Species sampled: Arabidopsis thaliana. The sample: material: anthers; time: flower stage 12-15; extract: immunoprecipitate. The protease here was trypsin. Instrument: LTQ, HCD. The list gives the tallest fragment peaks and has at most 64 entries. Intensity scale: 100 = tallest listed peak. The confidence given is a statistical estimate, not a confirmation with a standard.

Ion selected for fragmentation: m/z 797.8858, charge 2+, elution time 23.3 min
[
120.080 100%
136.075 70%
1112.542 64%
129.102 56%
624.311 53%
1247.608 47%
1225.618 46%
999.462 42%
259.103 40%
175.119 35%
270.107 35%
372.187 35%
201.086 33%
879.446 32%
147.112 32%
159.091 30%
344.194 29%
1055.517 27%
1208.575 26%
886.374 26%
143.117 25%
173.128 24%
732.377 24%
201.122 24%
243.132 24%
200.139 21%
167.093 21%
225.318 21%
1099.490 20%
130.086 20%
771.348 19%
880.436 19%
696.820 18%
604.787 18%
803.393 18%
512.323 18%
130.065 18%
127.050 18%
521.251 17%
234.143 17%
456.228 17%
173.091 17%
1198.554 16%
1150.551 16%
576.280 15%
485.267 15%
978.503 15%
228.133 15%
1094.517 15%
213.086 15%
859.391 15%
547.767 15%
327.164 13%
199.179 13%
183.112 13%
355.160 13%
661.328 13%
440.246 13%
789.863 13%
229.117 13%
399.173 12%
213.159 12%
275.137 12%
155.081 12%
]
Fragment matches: 175.119 -> y1 +R; 456.228 -> y3 +H[+57.0215]S; 732.377 -> y5 +YL; 879.446 -> y6 +F; 978.503 -> y7 +V; 1150.551 -> y9 +GD; 1247.608 -> y10 +P; 624.311 -> y10(2+); 201.086 -> b2 +EA; 173.091 -> a2; 270.107 -> int PGD; 120.080 -> imm. F; 136.075 -> imm. Y
Plausible peptides:
- EAFPGDVFYLH[+57.0215]SR: moderate, 75%